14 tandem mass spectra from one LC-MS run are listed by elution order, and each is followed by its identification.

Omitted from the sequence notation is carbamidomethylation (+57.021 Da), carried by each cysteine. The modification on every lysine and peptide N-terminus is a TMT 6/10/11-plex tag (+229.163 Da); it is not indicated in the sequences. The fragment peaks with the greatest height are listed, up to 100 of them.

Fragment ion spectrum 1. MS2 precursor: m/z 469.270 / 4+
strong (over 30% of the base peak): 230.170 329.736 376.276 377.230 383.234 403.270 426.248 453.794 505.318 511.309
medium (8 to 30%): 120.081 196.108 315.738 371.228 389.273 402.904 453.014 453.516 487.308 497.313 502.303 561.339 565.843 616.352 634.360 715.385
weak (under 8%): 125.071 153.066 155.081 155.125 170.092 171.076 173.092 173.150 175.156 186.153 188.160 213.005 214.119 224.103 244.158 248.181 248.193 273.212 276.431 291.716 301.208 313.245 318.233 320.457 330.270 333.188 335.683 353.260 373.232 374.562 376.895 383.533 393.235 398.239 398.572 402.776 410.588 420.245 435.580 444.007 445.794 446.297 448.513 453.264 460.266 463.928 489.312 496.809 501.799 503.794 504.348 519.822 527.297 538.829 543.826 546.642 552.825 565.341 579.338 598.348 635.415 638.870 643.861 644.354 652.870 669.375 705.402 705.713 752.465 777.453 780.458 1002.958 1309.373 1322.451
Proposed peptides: {"AKFESM(ox)AEEK at M+1": "probable, 90%"}
Identified fragments: 376.276 y1; 505.318 y2; 634.360 y3; 705.402 y4; 301.208 b1; 329.736 b2^2; 403.270 b3^2; 511.309 b5^2; 487.308 y2-H2O; 244.158 y2-H2O^2; 616.352 y3-H2O; 502.303 b5-H2O^2; 273.212 a1; 453.014 prec-CH4SO^4; 120.081 imm(F); 230.170 cleaved tag; 453.264 prec-CH4SO^4 isotope; 453.516 prec-CH4SO^4 2nd isotope

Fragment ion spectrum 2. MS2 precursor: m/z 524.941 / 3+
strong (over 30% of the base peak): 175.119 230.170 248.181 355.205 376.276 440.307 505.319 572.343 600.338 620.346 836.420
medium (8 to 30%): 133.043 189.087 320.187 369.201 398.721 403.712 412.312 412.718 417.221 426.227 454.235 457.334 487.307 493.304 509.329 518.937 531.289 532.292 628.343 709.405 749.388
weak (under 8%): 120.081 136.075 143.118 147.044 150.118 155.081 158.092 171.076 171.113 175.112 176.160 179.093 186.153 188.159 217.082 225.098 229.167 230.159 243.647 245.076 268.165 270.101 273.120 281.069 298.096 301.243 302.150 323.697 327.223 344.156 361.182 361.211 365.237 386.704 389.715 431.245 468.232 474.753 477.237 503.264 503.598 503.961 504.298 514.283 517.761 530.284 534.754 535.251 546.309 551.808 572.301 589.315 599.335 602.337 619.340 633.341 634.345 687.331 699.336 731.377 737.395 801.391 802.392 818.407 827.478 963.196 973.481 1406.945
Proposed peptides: {"PLCHSEDEK": "secure, 99%"}
Identified fragments: 376.276 y1; 505.319 y2; 620.346 y3; 749.388 y4; 836.420 y5; 973.481 y6; 327.223 b1; 440.307 b2; 600.338 b3; 737.395 b4; 369.201 b4^2; 412.718 b5^2; 477.237 b6^2; 534.754 b7^2; 487.307 y2-H2O; 602.337 y3-H2O; 731.377 y4-H2O; 818.407 y5-H2O; 403.712 b5-H2O^2; 468.232 b6-H2O^2; 412.312 a2; 572.343 a3; 709.405 a4; 518.937 prec-H2O^3; 189.087 int(SE-CO); 217.082 int(SE); 225.098 int(HS); 245.076 int(ED); 270.101 int(CH-CO); 298.096 int(CH); 133.043 imm(C(cam)); 230.170 cleaved tag; 535.251 b7^2 isotope

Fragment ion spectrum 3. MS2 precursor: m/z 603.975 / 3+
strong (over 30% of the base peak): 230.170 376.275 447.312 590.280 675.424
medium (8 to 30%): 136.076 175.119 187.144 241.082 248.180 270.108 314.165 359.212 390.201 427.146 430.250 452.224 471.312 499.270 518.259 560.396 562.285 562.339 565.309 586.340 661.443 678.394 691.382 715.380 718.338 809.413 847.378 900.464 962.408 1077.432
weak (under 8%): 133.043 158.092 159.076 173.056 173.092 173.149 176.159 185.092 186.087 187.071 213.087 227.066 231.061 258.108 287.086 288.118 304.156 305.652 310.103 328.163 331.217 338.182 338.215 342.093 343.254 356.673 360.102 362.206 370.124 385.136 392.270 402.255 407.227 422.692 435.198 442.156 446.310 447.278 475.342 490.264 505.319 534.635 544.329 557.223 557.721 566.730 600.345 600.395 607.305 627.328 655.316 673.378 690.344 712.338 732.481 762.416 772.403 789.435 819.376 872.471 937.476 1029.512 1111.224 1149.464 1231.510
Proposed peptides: {"EACQEDDATIAK at M+1": "secure, 99%"}
Identified fragments: 376.275 y1; 447.312 y2; 560.396 y3; 661.443 y4; 732.481 y5; 359.212 b1; 430.250 b2; 590.280 b3; 718.338 b4; 847.378 b5; 962.408 b6; 1077.432 b7; 1231.510 b9-H2O; 331.217 a1; 402.255 a2; 562.285 a3; 690.344 a4; 159.076 int(DA-CO); 173.092 int(AT); 187.071 int(DA); 231.061 int(DD); 258.108 int(QE); 270.108 int(DAT-H2O); 288.118 int(DAT); 342.093 int(EDD-H2O); 360.102 int(EDD); 133.043 imm(C(cam)); 230.170 cleaved tag

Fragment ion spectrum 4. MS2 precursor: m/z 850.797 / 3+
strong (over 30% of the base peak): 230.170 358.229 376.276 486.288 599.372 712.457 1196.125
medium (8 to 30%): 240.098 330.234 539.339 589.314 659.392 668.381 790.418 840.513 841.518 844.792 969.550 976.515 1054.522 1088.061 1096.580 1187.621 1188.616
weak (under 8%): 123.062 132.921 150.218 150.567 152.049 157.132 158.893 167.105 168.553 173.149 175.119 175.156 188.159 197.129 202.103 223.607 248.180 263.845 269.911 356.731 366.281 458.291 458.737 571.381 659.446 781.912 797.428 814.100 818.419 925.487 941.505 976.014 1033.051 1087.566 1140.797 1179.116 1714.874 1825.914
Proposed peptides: {"QQLLQEQQLREQEEYK at M+2": "probable, 90%"}
Identified fragments: 376.276 y1; 539.339 y2; 668.381 y3; 797.428 y4; 925.487 y5; 1054.522 y6; 790.418 y10^2; 358.229 b1; 486.288 b2; 599.372 b3; 712.457 b4; 840.513 b5; 969.550 b6; 1087.566 y15-NH3^2; 330.234 a1; 458.291 a2; 571.381 a3; 230.170 cleaved tag; 841.518 b5 isotope; 1088.061 y15-NH3^2 isotope

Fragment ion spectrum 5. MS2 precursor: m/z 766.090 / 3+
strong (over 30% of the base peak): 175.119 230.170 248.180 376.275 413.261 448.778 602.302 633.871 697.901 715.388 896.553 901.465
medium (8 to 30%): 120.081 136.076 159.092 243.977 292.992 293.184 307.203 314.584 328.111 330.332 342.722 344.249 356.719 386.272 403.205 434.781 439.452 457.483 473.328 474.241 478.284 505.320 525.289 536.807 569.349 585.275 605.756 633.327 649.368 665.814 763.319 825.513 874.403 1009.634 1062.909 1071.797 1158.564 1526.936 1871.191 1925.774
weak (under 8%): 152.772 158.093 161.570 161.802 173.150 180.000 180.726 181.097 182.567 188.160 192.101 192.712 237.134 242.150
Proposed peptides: {"RPSAALALQEQWLQAGNGR at M+1": "secure, 99%"}
Identified fragments: 175.119 y1; 403.205 y4; 474.241 y5; 602.302 y6; 715.388 y7; 901.465 y8; 1158.564 y10; 386.272 b1; 356.719 b5^2; 825.513 b6; 413.261 b6^2; 896.553 b7; 448.778 b7^2; 1009.634 b8; 505.320 b8^2; 569.349 b9^2; 633.871 b10^2; 697.901 b11^2; 158.093 y1-NH3; 585.275 y6-NH3; 242.150 int(LQ); 159.092 imm(W); 230.170 cleaved tag

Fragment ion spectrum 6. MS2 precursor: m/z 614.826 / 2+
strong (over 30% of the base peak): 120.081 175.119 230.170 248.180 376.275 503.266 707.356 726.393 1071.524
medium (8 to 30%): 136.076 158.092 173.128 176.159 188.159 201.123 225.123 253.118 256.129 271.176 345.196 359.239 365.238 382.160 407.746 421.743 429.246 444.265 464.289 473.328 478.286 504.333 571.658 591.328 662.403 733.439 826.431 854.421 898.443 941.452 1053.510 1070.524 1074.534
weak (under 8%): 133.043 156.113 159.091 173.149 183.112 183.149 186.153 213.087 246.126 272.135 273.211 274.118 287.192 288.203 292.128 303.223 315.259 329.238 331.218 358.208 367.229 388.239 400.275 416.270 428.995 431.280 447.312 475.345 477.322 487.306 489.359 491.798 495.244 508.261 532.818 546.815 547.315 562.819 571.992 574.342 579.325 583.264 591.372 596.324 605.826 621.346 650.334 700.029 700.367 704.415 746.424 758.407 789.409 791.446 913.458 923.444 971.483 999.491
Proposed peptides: {"TGDFGFSLR": "probable, 90%"}
Identified fragments: 175.119 y1; 288.203 y2; 579.325 y5; 726.393 y6; 898.443 y8; 331.218 b1; 388.239 b2; 503.266 b3; 650.334 b4; 707.356 b5; 854.421 b6; 941.452 b7; 158.092 y1-NH3; 271.176 y2-NH3; 358.208 y3-NH3; 923.444 b7-H2O; 303.223 a1; 826.431 a6; 913.458 a7; 605.826 prec-H2O^2; 274.118 int(GFS-H2O); 292.128 int(GFS); 120.081 imm(F); 230.170 cleaved tag

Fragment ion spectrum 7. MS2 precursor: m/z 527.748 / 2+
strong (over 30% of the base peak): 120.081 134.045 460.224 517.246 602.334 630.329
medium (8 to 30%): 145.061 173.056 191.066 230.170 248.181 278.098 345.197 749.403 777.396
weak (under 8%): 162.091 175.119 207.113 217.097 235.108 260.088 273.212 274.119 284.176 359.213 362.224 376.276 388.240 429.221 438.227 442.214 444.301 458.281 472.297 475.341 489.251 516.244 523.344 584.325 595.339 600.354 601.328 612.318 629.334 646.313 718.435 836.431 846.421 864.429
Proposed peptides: {"DDGLFSGD": "secure, 99%"}
Identified fragments: 134.045 y1; 191.066 y2; 278.098 y3; 345.197 b1; 460.224 b2; 517.246 b3; 630.329 b4; 777.396 b5; 864.429 b6; 173.056 y2-H2O; 260.088 y3-H2O; 442.214 b2-H2O; 612.318 b4-H2O; 846.421 b6-H2O; 489.251 a3; 602.334 a4; 749.403 a5; 836.431 a6; 145.061 int(SG); 207.113 int(FS-CO); 217.097 int(FS-H2O); 235.108 int(FS); 120.081 imm(F); 230.170 cleaved tag

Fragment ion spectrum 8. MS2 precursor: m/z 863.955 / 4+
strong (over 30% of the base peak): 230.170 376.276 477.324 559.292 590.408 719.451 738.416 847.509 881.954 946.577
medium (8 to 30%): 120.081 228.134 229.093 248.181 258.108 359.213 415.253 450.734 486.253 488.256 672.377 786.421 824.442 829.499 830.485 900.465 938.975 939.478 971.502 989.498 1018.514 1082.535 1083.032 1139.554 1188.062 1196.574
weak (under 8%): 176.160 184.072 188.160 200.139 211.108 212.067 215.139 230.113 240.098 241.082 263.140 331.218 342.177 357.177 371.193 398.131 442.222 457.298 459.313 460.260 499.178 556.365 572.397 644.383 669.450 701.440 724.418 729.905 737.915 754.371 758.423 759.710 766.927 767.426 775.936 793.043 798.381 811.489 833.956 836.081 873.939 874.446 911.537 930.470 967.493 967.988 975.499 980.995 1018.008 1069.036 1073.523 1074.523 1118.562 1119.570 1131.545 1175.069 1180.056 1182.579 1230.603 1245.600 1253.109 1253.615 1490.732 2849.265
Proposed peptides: {"EEALNNAFKGDDNTGENNIVQELTK at M+2": "secure, 99%"}
Identified fragments: 376.276 y1; 477.324 y2; 590.408 y3; 719.451 y4; 847.509 y5; 946.577 y6; 644.383 y9^2; 359.213 b1; 488.256 b2; 559.292 b3; 672.377 b4; 786.421 b5; 900.465 b6; 971.502 b7; 1118.562 b8; 738.416 b9^2; 766.927 b10^2; 824.442 b11^2; 881.954 b12^2; 938.975 b13^2; 989.498 b14^2; 1018.008 b15^2; 1082.535 b16^2; 1139.554 b17^2; 1196.574 b18^2; 1253.109 b19^2; 459.313 y2-H2O; 572.397 y3-H2O; 701.440 y4-H2O; 829.499 y5-H2O; 830.485 y5-NH3; 415.253 y5-H2O^2; 729.905 b9-NH3^2; 930.470 b13-NH3^2; 980.995 b14-NH3^2; 1073.523 b16-H2O^2; 1188.062 b18-NH3^2; 331.218 a1; 460.260 a2; 758.423 a5; 200.139 int(LN-CO); 215.139 int(LT); 228.134 int(LN); 229.093 int(NN); 230.113 int(QE-CO); 240.098 int(QE-H2O); 258.108 int(QE); 342.177 int(LNN); 357.177 int(VQE); 371.193 int(QEL); 120.081 imm(F); 230.170 cleaved tag; 767.426 b10^2 isotope; 939.478 b13^2 isotope; 1018.514 b15^2 isotope; 1083.032 b16^2 isotope; 1119.570 b8 isotope; 1253.615 b19^2 isotope

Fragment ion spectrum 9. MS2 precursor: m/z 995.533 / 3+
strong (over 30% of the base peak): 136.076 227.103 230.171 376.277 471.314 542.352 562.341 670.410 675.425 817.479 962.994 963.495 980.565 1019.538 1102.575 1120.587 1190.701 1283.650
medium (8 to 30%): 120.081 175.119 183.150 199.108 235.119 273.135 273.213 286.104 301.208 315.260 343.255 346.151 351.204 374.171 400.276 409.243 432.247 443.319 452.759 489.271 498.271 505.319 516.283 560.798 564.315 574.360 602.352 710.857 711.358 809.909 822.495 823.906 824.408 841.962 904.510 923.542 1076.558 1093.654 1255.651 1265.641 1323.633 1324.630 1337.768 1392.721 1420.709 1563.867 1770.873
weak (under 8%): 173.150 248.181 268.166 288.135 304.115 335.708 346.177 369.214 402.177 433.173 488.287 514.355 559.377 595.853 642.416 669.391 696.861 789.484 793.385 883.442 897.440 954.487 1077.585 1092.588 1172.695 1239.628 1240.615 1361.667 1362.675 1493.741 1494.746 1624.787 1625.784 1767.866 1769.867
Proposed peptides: {"IGAAQFSDTYHPEFPLGTFIGEK at M+1": "probable, 90%"}
Identified fragments: 376.277 y1; 505.319 y2; 562.341 y3; 675.425 y4; 822.495 y5; 923.542 y6; 980.565 y7; 1093.654 y8; 1190.701 y9; 595.853 y9^2; 1337.768 y10; 669.391 y10^2; 1563.867 y12; 343.255 b1; 400.276 b2; 471.314 b3; 542.352 b4; 670.410 b5; 817.479 b6; 904.510 b7; 1019.538 b8; 1120.587 b9; 1283.650 b10; 1420.709 b11; 710.857 b11^2; 823.906 b13^2; 897.440 b14^2; 488.287 y2-NH3; 1172.695 y9-H2O; 841.962 y13-H2O^2; 1102.575 b9-H2O; 1265.641 b10-H2O; 315.260 a1; 443.319 a3; 514.355 a4; 642.416 a5; 789.484 a6; 1092.588 a9; 1255.651 a10; 1392.721 a11; 199.108 int(PE-CO); 227.103 int(PE); 235.119 int(HP); 268.166 int(PLG); 286.104 int(SDT-H2O); 304.115 int(SDT); 369.214 int(PLGT); 374.171 int(PEF); 402.177 int(TYH); 516.283 int(PLGTF); 120.081 imm(F); 136.076 imm(Y); 230.171 cleaved tag; 711.358 b11^2 isotope; 824.408 b13^2 isotope

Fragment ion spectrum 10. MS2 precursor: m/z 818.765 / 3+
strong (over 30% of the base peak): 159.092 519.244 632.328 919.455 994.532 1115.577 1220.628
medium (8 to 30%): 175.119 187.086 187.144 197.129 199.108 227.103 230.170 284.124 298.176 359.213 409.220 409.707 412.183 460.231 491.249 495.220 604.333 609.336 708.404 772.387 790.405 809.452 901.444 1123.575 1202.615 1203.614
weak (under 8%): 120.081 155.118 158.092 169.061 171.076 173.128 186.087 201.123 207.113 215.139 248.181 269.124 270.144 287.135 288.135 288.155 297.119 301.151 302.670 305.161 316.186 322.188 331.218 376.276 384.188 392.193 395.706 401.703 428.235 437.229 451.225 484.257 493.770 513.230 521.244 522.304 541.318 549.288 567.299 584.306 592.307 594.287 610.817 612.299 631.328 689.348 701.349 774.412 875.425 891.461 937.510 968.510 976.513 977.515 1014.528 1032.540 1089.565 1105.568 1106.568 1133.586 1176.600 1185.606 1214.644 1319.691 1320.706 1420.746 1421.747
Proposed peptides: {"ECIWTITVPEGQTVSLSFR at M+2": "secure, 99%"}
Identified fragments: 175.119 y1; 322.188 y2; 409.220 y3; 522.304 y4; 609.336 y5; 708.404 y6; 809.452 y7; 937.510 y8; 994.532 y9; 1123.575 y10; 1220.628 y11; 610.817 y11^2; 1319.691 y12; 1420.746 y13; 359.213 b1; 519.244 b2; 632.328 b3; 919.455 b5; 1032.540 b6; 1133.586 b7; 158.092 y1-NH3; 305.161 y2-NH3; 392.193 y3-NH3; 592.307 y5-NH3; 976.513 y9-H2O; 1105.568 y10-H2O; 1202.615 y11-H2O; 901.444 b5-H2O; 1014.528 b6-H2O; 1115.577 b7-H2O; 1214.644 b8-H2O; 331.218 a1; 491.249 a2; 604.333 a3; 891.461 a5; 173.128 int(TV-CO); 186.087 int(GQ); 187.144 int(TI-CO); 197.129 int(VP); 199.108 int(PE-CO); 201.123 int(TV); 215.139 int(TI); 227.103 int(PE); 269.124 int(GQT-H2O); 270.144 int(TVS-H2O); 284.124 int(PEG); 287.135 int(GQT); 288.135 int(WT); 288.155 int(TVS); 298.176 int(TVP); 316.186 int(TIT); 412.183 int(PEGQ); 513.230 int(PEGQT); 612.299 int(PEGQTV); 120.081 imm(F); 159.092 imm(W); 230.170 cleaved tag; 977.515 y9-H2O isotope; 1106.568 y10-H2O isotope; 1203.614 y11-H2O isotope; 1320.706 y12 isotope; 1421.747 y13 isotope

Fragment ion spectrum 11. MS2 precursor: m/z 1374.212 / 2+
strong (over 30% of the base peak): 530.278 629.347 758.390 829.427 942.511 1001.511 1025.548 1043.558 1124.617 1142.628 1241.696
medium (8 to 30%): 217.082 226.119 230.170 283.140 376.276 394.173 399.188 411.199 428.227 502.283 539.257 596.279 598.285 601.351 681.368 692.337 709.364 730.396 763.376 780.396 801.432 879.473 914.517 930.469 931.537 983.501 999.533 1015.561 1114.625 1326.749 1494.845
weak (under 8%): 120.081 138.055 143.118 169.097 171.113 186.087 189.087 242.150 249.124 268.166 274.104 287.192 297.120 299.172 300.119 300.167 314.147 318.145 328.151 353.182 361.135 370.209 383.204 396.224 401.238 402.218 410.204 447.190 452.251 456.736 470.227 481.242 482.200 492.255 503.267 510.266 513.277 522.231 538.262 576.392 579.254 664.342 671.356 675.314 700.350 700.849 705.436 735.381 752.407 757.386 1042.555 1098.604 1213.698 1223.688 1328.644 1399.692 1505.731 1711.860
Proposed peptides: {"GGGEVEALTVVPQGQQGLAVFTSESG at M+1": "probable, 90%"}
Identified fragments: 1505.731 y15; 287.192 b1; 401.238 b3; 530.278 b4; 629.347 b5; 758.390 b6; 829.427 b7; 942.511 b8; 1043.558 b9; 1142.628 b10; 1241.696 b11; 274.104 y3-H2O; 361.135 y4-H2O; 1025.548 b9-H2O; 1124.617 b10-H2O; 1223.688 b11-H2O; 502.283 a4; 601.351 a5; 730.396 a6; 801.432 a7; 914.517 a8; 1015.561 a9; 1213.698 a11; 143.118 int(GL-CO); 171.113 int(GL); 186.087 int(QG); 189.087 int(TS); 217.082 int(SE); 226.119 int(PQ); 242.150 int(GLA); 249.124 int(FT); 283.140 int(PQG); 299.172 int(QGL); 314.147 int(QGQ); 370.209 int(QGLA); 411.199 int(PQGQ); 539.257 int(PQGQQ); 596.279 int(PQGQQG); 120.081 imm(F); 230.170 cleaved tag

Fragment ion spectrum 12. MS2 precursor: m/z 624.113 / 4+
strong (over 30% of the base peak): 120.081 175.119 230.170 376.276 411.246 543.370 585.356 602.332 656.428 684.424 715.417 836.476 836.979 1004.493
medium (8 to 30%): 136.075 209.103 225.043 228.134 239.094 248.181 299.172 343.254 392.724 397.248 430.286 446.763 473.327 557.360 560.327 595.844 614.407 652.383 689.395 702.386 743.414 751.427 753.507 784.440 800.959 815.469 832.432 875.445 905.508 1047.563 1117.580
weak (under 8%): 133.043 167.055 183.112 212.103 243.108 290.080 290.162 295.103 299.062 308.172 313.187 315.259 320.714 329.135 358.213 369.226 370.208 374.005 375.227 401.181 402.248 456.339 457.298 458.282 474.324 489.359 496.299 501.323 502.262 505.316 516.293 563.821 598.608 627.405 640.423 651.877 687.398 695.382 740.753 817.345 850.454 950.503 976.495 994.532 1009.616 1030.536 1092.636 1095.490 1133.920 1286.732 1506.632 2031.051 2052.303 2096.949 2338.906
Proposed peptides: {"IGGQVHAVQALVQLFLERER at M+1": "secure, 99%"}
Identified fragments: 175.119 y1; 702.386 y5; 651.877 y10^2; 687.398 y11^2; 751.427 y12^2; 800.959 y13^2; 836.476 y14^2; 343.254 b1; 457.298 b3; 585.356 b4; 684.424 b5; 411.246 b6^2; 446.763 b7^2; 496.299 b8^2; 560.327 b9^2; 595.844 b10^2; 652.383 b11^2; 832.432 y6-NH3; 1286.732 b11-NH3; 315.259 a1; 557.360 a4; 656.428 a5; 243.108 int(GGQ); 299.172 int(AVQ); 308.172 int(VHA); 313.187 int(QAL); 370.208 int(AVQA); 120.081 imm(F); 230.170 cleaved tag; 836.979 y14^2 isotope

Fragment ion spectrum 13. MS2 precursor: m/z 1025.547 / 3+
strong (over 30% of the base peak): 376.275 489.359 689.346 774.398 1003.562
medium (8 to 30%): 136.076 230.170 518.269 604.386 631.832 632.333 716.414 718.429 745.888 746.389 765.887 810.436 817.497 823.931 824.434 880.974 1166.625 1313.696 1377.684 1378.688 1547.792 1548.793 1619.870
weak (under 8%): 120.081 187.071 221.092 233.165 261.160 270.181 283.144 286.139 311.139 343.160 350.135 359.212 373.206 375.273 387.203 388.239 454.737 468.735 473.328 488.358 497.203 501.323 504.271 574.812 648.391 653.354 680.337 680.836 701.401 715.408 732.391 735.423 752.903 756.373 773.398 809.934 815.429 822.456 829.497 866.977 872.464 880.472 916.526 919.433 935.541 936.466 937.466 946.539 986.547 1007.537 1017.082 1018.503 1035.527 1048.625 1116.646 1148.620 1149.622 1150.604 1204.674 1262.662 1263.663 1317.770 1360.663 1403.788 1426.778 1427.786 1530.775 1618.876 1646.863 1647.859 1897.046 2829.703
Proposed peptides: {"EREEYVLNDIGVIFYGEVNDIK at M+2": "secure, 99%"}
Identified fragments: 376.275 y1; 489.359 y2; 604.386 y3; 718.429 y4; 817.497 y5; 946.539 y6; 1003.562 y7; 1166.625 y8; 1313.696 y9; 1426.778 y10; 810.436 y19^3; 359.212 b1; 773.398 b4; 387.203 b4^2; 936.466 b5; 468.735 b5^2; 1035.527 b6; 518.269 b6^2; 1148.620 b7; 574.812 b7^2; 1262.662 b8; 631.832 b8^2; 1377.684 b9; 689.346 b9^2; 745.888 b10^2; 1547.792 b11; 774.398 b11^2; 1646.863 b12; 823.931 b12^2; 880.472 b13^2; 701.401 y4-NH3; 756.373 b4-NH3; 919.433 b5-NH3; 1018.503 b6-NH3; 1360.663 b9-NH3; 680.337 b9-H2O^2; 680.836 b9-NH3^2; 1530.775 b11-NH3; 765.887 b11-NH3^2; 1007.537 a6; 187.071 int(GE); 221.092 int(YG); 233.165 int(IF-CO); 261.160 int(IF); 270.181 int(IGV); 283.144 int(FY-CO); 286.139 int(DIG); 311.139 int(FY); 343.160 int(LND); 350.135 int(YGE); 497.203 int(FYGE); 120.081 imm(F); 136.076 imm(Y); 230.170 cleaved tag; 632.333 b8^2 isotope; 746.389 b10^2 isotope; 824.434 b12^2 isotope; 880.974 b13^2 isotope; 937.466 b5 isotope; 1149.622 b7 isotope; 1263.663 b8 isotope; 1378.688 b9 isotope; 1427.786 y10 isotope; 1548.793 b11 isotope; 1647.859 b12 isotope

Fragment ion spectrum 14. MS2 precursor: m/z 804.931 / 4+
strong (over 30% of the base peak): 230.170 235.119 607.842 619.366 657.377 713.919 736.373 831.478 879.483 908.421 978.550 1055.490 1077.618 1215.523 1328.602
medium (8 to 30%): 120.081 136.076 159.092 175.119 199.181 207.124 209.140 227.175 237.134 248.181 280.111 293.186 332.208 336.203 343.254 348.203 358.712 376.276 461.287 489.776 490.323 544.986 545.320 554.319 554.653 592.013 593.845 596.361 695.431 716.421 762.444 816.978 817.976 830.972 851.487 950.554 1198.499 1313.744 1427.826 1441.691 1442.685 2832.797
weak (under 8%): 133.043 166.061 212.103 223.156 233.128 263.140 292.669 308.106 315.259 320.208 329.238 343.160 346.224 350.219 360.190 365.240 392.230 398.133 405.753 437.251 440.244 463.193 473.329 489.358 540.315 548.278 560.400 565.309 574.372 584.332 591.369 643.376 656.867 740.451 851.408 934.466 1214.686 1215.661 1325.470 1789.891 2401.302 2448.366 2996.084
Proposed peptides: {"LFEPYVVHVLPHLLLCFGDGNQYVR at M+2": "secure, 99%"}
Identified fragments: 175.119 y1; 437.251 y3; 565.309 y4; 736.373 y6; 851.408 y7; 908.421 y8; 1055.490 y9; 1215.523 y10; 1328.602 y11; 1441.691 y12; 343.254 b1; 490.323 b2; 619.366 b3; 716.421 b4; 879.483 b5; 978.550 b6; 1077.618 b7; 1214.686 b8; 607.842 b8^2; 1313.744 b9; 657.377 b9^2; 713.919 b10^2; 762.444 b11^2; 830.972 b12^2; 554.319 b12^3; 592.013 b13^3; 548.278 y4-NH3; 1198.499 y10-NH3; 315.259 a1; 591.369 a3; 851.487 a5; 950.554 a6; 199.181 int(LL-CO); 207.124 int(PH-CO); 209.140 int(VH-CO); 227.175 int(LL); 235.119 int(PH); 237.134 int(VH); 263.140 int(YV); 280.111 int(CF-CO); 308.106 int(CF); 336.203 int(VVH); 348.203 int(LPH); 350.219 int(HVL); 360.190 int(PYV); 461.287 int(LPHL); 463.193 int(GNQY); 574.372 int(PHLLL); 120.081 imm(F); 133.043 imm(C(cam)); 136.076 imm(Y); 230.170 cleaved tag; 554.653 b12^3 isotope; 831.478 b12^2 isotope; 1442.685 y12 isotope

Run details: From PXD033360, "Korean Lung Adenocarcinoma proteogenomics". The analysed material came from Homo sapiens. Sample details: material: lung tissue; clinical group: never-smoker lung adenocarcinoma without EGFR or ALK alteration; extract: tryptic peptides, high-pH reversed-phase fraction, global proteome; fraction: 5. Proteins were proteolysed with trypsin. The spectra come from Q Exactive, and fragmentation was by HCD.